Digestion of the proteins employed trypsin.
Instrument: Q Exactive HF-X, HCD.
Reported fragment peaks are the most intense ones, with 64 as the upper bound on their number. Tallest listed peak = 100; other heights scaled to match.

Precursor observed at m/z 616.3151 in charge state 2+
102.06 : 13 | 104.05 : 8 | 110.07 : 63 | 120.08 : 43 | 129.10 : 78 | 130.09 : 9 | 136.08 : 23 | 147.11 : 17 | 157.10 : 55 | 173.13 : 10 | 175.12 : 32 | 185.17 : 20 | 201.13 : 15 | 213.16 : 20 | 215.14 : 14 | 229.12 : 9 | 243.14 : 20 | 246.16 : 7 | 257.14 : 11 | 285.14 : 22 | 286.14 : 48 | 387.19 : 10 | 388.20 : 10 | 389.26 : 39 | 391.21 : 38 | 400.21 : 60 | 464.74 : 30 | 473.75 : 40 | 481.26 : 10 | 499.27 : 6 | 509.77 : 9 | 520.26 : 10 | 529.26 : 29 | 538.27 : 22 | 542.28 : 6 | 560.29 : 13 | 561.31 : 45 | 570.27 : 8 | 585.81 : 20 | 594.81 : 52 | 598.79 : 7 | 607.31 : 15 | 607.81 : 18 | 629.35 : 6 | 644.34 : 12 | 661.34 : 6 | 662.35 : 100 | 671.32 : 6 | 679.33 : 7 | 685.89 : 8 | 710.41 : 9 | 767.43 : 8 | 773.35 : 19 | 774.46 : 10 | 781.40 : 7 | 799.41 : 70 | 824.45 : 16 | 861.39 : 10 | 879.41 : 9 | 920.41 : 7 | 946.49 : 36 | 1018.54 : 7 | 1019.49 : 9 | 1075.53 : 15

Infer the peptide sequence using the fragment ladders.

Precursor at m/z 616.3151 and 2+, hence neutral mass 1230.616 Da.

y series, reading in from the C-terminus, initial value water plus a proton (19.018):
y1 175.12: +156.10 = R
y3 389.26: +214.14 = maybe L/I + T; order not shown
y5 561.31: +172.05 = maybe D + G; order not shown
y6 662.35: +101.04 = T
y7 799.41: +137.06 = H
y8 946.49: +147.08 = F
y9 1075.53: +129.04 = E
MH+ exceeds the last y ion by 156.09, corresponding to maybe R, or G + V; order not shown

Beginning at a proton (1.007), read the b ions from the N-terminus:
b? 157.10: +156.09 = maybe R, or G + V; order not shown
b? 286.14: +129.04 = E
b? 570.27: +284.13 = maybe F + H; order not shown
b? 671.32: +101.05 = T

That gives [156.09 Da]EFHT[172.05 Da][214.14 Da]R; these steps do not settle the rest.

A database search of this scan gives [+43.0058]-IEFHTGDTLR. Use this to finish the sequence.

156.09 Da is [+43.0058]-I, whose residues add up to 156.090.
172.05 Da is GD, whose residues add up to 172.048.
214.14 Da is TL, whose residues add up to 214.132.
Its calculated mass is 1230.599 Da, and the precursor gives 1230.616.

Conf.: good
Explained peaks: [(175.12, "y1"), (389.26, "y3"), (561.31, "y5"), (662.35, "y6"), (799.41, "y7"), (400.21, "y7^2"), (946.49, "y8"), (473.75, "y8^2"), (1075.53, "y9"), (538.27, "y9^2"), (157.10, "b1"), (286.14, "b2"), (570.27, "b4"), (671.32, "b5"), (644.34, "y6-18"), (781.40, "y7-18"), (391.21, "y7-18^2"), (464.74, "y8-18^2"), (529.26, "y9-18^2"), (520.26, "b9-18^2"), (129.10, "a1"), (542.28, "a4"), (607.31, "p-18^2"), (607.81, "p-17^2"), (215.14, "internal TL"), (257.14, "internal FH-28"), (285.14, "internal FH"), (102.06, "imm E"), (110.07, "imm H"), (120.08, "imm F")]